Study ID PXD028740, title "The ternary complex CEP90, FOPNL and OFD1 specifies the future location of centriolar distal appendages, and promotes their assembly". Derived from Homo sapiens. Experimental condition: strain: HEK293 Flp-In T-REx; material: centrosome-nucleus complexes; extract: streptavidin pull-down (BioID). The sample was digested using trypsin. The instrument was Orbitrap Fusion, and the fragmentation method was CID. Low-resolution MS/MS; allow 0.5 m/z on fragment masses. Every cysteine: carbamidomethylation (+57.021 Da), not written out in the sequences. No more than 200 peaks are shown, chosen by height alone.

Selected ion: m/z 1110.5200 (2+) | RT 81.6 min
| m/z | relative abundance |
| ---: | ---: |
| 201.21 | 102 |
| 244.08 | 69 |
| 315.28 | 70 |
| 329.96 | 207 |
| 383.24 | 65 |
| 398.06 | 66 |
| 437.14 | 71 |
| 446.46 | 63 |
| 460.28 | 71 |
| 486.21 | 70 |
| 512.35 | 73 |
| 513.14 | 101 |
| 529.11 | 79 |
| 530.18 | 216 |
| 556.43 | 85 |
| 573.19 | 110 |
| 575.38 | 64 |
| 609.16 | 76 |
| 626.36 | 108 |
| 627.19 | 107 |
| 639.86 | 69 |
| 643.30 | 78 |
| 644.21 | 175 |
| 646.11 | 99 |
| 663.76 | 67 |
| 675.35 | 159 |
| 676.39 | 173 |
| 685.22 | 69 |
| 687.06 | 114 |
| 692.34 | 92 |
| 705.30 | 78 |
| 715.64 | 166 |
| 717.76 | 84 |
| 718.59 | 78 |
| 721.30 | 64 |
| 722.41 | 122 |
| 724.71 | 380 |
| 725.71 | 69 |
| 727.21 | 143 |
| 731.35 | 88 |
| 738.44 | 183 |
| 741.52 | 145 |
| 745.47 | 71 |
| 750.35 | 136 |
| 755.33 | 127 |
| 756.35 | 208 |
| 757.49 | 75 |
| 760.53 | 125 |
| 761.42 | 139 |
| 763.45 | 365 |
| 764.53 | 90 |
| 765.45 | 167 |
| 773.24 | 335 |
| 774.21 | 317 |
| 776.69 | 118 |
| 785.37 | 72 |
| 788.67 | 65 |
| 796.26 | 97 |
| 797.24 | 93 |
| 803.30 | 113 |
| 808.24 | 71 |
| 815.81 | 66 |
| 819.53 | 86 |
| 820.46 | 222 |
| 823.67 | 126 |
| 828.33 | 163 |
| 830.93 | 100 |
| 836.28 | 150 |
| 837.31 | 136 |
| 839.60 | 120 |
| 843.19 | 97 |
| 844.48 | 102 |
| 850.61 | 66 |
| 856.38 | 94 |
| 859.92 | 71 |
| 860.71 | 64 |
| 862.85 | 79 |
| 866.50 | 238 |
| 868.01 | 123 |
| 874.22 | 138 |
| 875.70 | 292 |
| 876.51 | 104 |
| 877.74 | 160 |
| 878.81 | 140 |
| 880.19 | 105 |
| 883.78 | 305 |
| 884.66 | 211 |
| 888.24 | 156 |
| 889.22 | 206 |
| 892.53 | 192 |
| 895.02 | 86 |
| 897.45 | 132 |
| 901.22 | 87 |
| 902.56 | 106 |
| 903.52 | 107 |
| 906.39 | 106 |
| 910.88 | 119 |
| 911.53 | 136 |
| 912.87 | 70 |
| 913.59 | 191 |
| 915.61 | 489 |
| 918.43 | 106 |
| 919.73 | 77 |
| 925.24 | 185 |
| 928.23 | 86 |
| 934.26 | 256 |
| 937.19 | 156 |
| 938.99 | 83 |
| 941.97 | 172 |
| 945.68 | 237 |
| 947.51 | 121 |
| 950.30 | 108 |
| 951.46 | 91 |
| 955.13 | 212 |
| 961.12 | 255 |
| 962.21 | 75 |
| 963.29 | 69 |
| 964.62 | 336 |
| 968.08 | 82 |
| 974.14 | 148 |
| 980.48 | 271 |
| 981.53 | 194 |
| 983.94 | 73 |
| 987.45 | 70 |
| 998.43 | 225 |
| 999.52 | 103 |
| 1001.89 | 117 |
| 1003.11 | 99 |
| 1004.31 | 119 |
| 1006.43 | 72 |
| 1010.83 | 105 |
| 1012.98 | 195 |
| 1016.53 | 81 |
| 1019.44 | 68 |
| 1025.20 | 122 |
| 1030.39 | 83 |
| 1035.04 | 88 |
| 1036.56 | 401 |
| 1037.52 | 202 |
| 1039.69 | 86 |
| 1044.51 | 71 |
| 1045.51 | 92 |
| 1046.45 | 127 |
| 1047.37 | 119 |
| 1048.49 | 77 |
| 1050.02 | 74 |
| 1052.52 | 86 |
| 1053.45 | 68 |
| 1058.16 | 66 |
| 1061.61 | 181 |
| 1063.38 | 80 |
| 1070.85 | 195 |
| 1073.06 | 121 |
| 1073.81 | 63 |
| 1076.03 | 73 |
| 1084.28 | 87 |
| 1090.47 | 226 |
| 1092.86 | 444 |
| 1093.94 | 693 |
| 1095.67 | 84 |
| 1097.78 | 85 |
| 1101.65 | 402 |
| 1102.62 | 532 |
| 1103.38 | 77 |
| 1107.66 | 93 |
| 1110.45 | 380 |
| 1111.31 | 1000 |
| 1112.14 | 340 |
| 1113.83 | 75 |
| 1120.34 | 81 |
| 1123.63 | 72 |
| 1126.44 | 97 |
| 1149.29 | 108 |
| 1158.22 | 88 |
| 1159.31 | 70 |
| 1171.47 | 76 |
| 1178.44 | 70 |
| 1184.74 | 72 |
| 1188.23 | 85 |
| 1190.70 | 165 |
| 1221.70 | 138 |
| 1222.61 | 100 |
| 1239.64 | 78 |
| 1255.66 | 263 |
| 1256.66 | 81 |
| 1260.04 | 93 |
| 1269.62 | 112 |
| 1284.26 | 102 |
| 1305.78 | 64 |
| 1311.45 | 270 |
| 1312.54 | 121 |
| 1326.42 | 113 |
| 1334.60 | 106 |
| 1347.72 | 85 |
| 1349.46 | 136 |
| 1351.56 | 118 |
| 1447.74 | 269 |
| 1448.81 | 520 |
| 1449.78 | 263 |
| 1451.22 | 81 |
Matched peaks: 201.21 -> b2, 383.24 -> b4-H2O, 460.28 -> y4, 512.35 -> b5-H2O, 530.18 -> b5, 575.38 -> y5, 626.36 -> b6-H2O, 644.21 -> b6, 676.39 -> y6, 724.71 -> y13^2+, 755.33 -> b7-H2O, 756.35 -> b7-NH3, 757.49 -> b7-NH3 13C, 763.45 -> y7, 764.53 -> y7 13C, 773.24 -> b7, 1036.56 -> y9, 1037.52 -> y9 13C, 1101.65 -> precursor-H2O^2+, 1107.66 -> y10, 1221.70 -> y11, 1222.61 -> y11 13C, 1447.74 -> y13
Peptide: SIEAENEPENACLSTDSLIK
Estimated probability: 0.99
Chemical formula: C91H150N24O38S
Theoretical neutral mass: 2219.0264 Da
Matched intensity: 15%
Cleavages seen: 11 of 19
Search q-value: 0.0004
Source protein: Centrosomal protein of 192 kDa (CEP192, Q8TEP8)